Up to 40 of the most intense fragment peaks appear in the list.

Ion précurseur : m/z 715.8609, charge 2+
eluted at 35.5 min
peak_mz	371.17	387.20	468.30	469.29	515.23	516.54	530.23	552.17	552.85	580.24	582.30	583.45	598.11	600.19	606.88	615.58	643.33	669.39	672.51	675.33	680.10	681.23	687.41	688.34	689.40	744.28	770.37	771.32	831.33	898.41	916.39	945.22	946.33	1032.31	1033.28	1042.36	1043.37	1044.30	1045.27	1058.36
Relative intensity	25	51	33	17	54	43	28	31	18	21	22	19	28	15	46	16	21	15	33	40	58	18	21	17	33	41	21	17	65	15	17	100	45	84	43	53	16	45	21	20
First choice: SLATLNSTQQPDR (0.99)
Elemental formula: C58H99N19O23
Precursor mass error: -6.2 ppm
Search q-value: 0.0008
Source protein: Uroporphyrin-III C-methyltransferase (PP_0188, Q88RE3)
Residues: 194-206
Organism: Pseudomonas putida
Neutral mass: 1429.707 Da
Order taken from the database: L2-A3, P11-R13
Assigned peaks:
387.20	y3
515.23	y4
643.33	y5
744.28	y6
831.33	y7
945.22	y8
1058.36	y9
530.23	y9++
580.24	y10++
672.51	y12++
600.19	b6
687.41	b7
916.39	b9
468.30	b5-H2O
582.30	b6-H2O
669.39	b7-H2O
770.37	b8-H2O
898.41	b9-H2O
946.33	y8 M+1

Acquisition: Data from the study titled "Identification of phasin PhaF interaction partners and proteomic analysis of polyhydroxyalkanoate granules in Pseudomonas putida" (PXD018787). Sample: Pseudomonas putida KT2440. Conditions of this sample: strain: KT2440; material: PHA granules; medium: M63 nitrogen-limited minimal medium with 15 mM sodium octanoate; time: 24 hours; extract: glycerol gradient granule isolation. The protease here was trypsin. Mass spectrometer: LTQ Orbitrap Velos. Fragmentation method: CID. Fragment tolerance: 0.5 m/z.